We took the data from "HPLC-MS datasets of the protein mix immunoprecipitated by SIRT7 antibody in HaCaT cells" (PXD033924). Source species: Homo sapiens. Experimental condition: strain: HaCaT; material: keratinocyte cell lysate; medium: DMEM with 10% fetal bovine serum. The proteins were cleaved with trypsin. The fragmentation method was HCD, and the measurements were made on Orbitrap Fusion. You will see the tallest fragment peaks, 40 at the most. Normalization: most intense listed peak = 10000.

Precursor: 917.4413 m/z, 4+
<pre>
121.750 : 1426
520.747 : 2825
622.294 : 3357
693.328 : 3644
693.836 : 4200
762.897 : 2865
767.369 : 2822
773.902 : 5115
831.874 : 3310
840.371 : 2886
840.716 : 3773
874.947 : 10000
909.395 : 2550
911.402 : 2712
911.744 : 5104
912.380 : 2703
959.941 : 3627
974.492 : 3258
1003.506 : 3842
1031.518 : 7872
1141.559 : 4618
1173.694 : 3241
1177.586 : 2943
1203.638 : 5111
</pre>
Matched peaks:
| m/z | ion |
|---|---|
| 874.95 | y_15^2 |
| 974.49 | y_17^2 |
| 1031.52 | y_19^2 |
| 1141.56 | y_21^2 |
| 767.37 | b_7 |
| 622.29 | b_13^2 |
| 693.33 | b_15^2 |
| 831.87 | b_18^2 |
| 959.94 | b_21^2 |
| 693.84 | b_15^2 isotope |
Match: RLSSAHN[Deamidated]GGSAFGAAGYGGAQPTPPMPTRPVSFHER
Conf.: uncertain, 55%
Precursor neutral mass: 3665.736 Da